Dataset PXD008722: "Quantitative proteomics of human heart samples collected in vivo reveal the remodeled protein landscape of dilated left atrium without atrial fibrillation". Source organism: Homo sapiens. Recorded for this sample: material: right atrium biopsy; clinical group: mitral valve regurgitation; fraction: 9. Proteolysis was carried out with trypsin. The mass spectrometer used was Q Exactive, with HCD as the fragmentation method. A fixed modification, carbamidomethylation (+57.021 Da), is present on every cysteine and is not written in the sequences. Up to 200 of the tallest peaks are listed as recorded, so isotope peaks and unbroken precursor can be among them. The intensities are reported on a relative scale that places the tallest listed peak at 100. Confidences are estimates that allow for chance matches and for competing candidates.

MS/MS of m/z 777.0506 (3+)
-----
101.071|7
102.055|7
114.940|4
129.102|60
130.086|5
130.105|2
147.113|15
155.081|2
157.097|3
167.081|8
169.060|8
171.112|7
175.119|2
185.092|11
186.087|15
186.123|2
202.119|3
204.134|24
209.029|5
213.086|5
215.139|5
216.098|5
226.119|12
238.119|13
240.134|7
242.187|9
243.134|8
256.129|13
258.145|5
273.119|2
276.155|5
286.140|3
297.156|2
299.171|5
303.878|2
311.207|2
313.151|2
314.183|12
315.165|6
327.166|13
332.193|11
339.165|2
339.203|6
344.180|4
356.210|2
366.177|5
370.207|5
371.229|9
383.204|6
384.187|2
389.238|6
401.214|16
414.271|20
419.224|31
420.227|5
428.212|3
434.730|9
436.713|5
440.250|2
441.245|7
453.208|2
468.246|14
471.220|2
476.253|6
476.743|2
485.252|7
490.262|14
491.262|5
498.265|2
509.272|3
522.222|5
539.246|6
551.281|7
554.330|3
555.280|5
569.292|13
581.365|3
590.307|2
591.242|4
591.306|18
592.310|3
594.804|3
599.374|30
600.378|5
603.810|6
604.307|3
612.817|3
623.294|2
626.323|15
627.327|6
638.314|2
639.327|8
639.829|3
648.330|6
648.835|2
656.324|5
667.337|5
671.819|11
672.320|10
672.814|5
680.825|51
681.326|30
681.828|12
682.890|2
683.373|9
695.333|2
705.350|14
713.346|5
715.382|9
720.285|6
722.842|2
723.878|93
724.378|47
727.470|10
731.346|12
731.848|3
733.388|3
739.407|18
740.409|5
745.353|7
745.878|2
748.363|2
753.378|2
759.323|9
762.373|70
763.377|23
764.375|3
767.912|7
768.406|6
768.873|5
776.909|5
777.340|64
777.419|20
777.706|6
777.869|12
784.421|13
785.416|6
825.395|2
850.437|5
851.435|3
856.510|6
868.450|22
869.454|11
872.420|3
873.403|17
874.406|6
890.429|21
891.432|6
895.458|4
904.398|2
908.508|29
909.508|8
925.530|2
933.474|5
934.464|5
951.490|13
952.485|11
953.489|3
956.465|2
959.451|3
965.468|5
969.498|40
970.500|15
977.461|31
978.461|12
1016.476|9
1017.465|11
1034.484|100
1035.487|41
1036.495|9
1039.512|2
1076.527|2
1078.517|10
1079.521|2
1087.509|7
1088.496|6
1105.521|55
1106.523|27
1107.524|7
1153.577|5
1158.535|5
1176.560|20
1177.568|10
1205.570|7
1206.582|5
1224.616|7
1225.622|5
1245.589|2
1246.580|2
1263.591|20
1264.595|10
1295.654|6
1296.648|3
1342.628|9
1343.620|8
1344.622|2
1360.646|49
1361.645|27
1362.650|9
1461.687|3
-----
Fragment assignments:
y(11): 1034.48
y(8): 762.37
y(1)-18: 129.10
y(12): 1105.52
y(15)^2+: 680.83
y(15): 1360.65
y(11) M+1: 1035.49
b(10): 969.50
y(4): 419.22
y(10): 977.46
y(15)^2+ M+1: 681.33
y(15) M+1: 1361.65
y(12) M+1: 1106.52
y(2): 204.13
y(8) M+1: 763.38
b(9): 868.45
y(9): 890.43
y(14): 1263.59
y(13): 1176.56
y(6): 591.31
b(8): 739.41
y(9)-17: 873.40
b(4): 401.21
b(7): 626.32
y(1): 147.11
b(2): 186.09
b(10) M+1: 970.50
y(7): 705.35
y(5): 490.26
int. PGALE: 468.25
int. PSA: 256.13
b(10)-18: 951.49
int. PGALET: 569.29
int. PSA-18: 238.12
int. PSAA: 327.17
y(10) M+1: 978.46
y(16)^2+: 731.35
int. PGA: 226.12
b(3): 314.18
y(15)^2+ M+2: 681.83
int. SP: 185.09
y(3): 332.19
y(15)-18^2+: 671.82
b(9) M+1: 869.45
y(11)-17: 1017.47
y(13) M+1: 1177.57
y(14) M+1: 1264.60
y(15)-18^2+ M+1: 672.32
b(9)^2+: 434.73
y(11)-18: 1016.48
y(15)-18: 1342.63
y(15) M+2: 1362.65
y(11) M+2: 1036.50
int. SP-18: 167.08
y(15)-18 M+1: 1343.62
int. LE: 243.13
b(14)-18^2+: 639.33
b(2)-17: 169.06
y(8)-17: 745.35
b(10)^2+: 485.25
y(12)-18: 1087.51
b(13): 1224.62
Q immonium: 101.07
E immonium: 102.06
y(12) M+2: 1107.52
int. QKSP: 441.25
b(14): 1295.65
b(7) M+1: 627.33
y(3)-17: 315.17
b(14)^2+: 648.33
b(4)-18: 383.20
b(13)-18^2+: 603.81
y(9)-17 M+1: 874.41
int. PGAL: 339.20
b(10)-18^2+: 476.25
y(9) M+1: 891.43
y(12)-17: 1088.50
b(9)-18: 850.44
b(8)^2+: 370.21
y(1)-17: 130.09
y(4) M+1: 420.23
y(9)-18^2+: 436.71
b(8) M+1: 740.41
b(12): 1153.58
y(5) M+1: 491.26
int. LE-28: 215.14
int. SQ: 216.10
b(13) M+1: 1225.62
int. LET: 344.18
y(16)^2+ M+1: 731.85
y(10)-18: 959.45
b(9)-18 M+1: 851.44
b(14)-18^2+ M+1: 639.83
y(6) M+1: 592.31
int. SP-28: 157.10
b(13)^2+: 612.82
y(16): 1461.69
b(13)-18^2+ M+1: 604.31
int. TPS: 286.14
y(9)-18: 872.42
b(14) M+1: 1296.65
y(8) M+2: 764.38
y(14)-18^2+: 623.29
b(3)-17: 297.16
b(5): 498.27
y(1)-18 M+1: 130.11
b(4)-17: 384.19
y(16)-17^2+: 722.84
int. PSAAGS: 471.22
int. SPGA: 313.15
int. GSQ: 273.12
y(2)-18: 186.12
y(14)-18: 1245.59
y(15)-18 M+2: 1344.62
b(10)-17^2+: 476.74
b(14)^2+ M+1: 648.84
int. PG: 155.08
Top candidate: GQKSPGALETPSAAGSQGNTASQGK, very high
PTMs: none
Molecular formula: C94H157N31O38
Monoisotopic mass: 2328.1306 Da
Protein match: PALM2-AKAP2 fusion protein (PALM2AKAP2, Q9Y2D5)
Position in protein: 621-645
Observed mass: 2328.130 Da